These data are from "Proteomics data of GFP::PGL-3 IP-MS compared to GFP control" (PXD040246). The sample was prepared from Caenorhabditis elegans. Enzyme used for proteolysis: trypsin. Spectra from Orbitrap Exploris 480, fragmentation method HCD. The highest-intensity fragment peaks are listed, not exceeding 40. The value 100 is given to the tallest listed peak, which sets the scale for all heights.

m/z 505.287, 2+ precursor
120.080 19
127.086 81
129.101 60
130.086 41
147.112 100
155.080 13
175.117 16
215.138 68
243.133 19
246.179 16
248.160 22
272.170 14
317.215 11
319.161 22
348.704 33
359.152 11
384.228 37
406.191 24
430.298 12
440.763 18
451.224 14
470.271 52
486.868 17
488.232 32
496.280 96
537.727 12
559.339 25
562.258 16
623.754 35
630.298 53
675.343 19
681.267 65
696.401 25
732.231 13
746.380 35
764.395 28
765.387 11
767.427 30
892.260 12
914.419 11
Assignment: ELAHEIAVK, probability 99%
Modifications: none | Chemical formula: C45H76N12O14 | Theoretical neutral mass: 1008.5604 Da | Intensity explained: 57% | Species: Caenorhabditis elegans
Labelled peaks: 147.112 = y1 +K | 246.179 = y2 +V | 317.215 = y3 +A | 430.298 = y4 +I | 559.339 = y5 +E | 696.401 = y6 +H | 348.704 = y6++ | 767.427 = y7 +A | 384.228 = y7++ | 440.763 = y8++ +L | 243.133 = b2 +EL | 451.224 = b4 +AH | 764.395 = b7 +EIA | 129.101 = y1-H2O | 130.086 = y1-NH3 | 562.258 = b5-H2O | 675.343 = b6-H2O | 746.380 = b7-H2O | 215.138 = a2 | 496.280 = prec-H2O++